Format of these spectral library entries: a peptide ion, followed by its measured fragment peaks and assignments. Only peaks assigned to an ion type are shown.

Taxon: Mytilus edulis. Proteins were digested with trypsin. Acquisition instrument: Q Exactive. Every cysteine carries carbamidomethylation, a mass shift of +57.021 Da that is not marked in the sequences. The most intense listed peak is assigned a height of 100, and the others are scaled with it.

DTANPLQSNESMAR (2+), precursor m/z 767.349
155.081 5 TA-H2O internal
173.090 4 TA internal
175.117 23 y1
183.148 7 PL-CO internal
186.086 7 AN internal
189.085 8 a2
199.071 33 b2-H2O
211.142 8 PL internal
217.081 23 b2
242.148 6 LQ internal
270.106 32 b3-H2O
339.201 18 PLQ internal
402.157 7 b4
464.225 7 y4
566.771 22 y10++
593.267 6 y5
707.302 5 y6
794.342 57 y7
905.368 21 y8-NH3
922.398 57 y8
1035.482 21 y9
1132.535 100 y10
1246.571 6 y11
Reliability: firm, 99%

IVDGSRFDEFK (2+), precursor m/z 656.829
102.055 13 imm E
120.080 84 imm F
129.102 86 y1-H2O
130.086 50 y1-NH3
147.112 63 y1
185.164 83 a2
213.159 16 b2
276.169 5 y2-H2O
294.181 50 y2
405.212 12 y3-H2O
493.238 24 y8++
550.753 12 y9++
600.290 23 y10++
890.435 48 b8
985.474 45 y8
1082.478 14 y9-H2O
1100.498 100 y9
1199.564 37 y10
Reliability: firm, 99%

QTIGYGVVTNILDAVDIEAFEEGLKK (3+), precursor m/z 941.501
200.139 14 NI-CO internal
201.123 16 VT internal
212.103 25 b2-H2O
213.086 9 b2-NH3
216.097 19 TN internal
228.133 10 NI internal
229.117 14 LD internal
230.113 20 b2
275.206 6 y2
315.166 13 VTN internal
325.186 14 b3-H2O
326.169 20 b3-NH3
329.181 16 TNI internal
377.181 11 GYGV internal
382.207 6 b4-H2O
383.190 32 b4-NH3
445.311 19 y4
546.259 14 b5-NH3
574.351 16 y5
602.289 6 b6-H2O
603.275 13 b6-NH3
701.360 33 b7-H2O
703.404 20 y6
719.364 14 b7
800.425 14 b8-H2O
818.435 11 b8
850.460 28 y7
901.478 10 b9-H2O
921.500 30 y8
1015.520 37 b10-H2O
1032.541 10 y9-H2O
1033.527 13 b10
1050.543 48 y9
1128.594 14 b11-H2O
1130.605 15 y21++
1163.627 35 y10
1261.631 10 y11-NH3
1278.657 100 y11
1377.734 47 y12
1448.754 34 y13
1563.787 69 y14
1676.871 51 y15
1789.949 13 y16
2005.037 16 y18
Reliability: firm, 99%

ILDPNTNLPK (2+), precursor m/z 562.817
84.081 7 imm K-NH3
86.096 100 imm L/I
129.102 7 y1-H2O
130.086 2 y1-NH3
147.112 5 y1
185.091 3 DP-CO internal
199.180 38 a2
212.101 6 PN internal
213.086 2 DP internal
216.096 3 NT internal
226.155 2 y2-H2O
227.174 10 b2
229.117 3 LD internal
244.164 12 y2
313.148 4 PNT internal
342.201 3 b3
357.248 3 y3
383.210 1 y7-H2O++
383.709 3 y7-NH3++
392.220 11 y7++
427.191 8 PNTN internal
443.220 1 NTNL internal
471.292 2 y4
540.275 13 PNTNL internal
572.337 5 y5
686.379 7 y6
766.405 2 y7-NH3
783.431 36 y7
881.438 2 y8-NH3
898.458 17 y8
1011.545 5 y9
Reliability: firm, 99%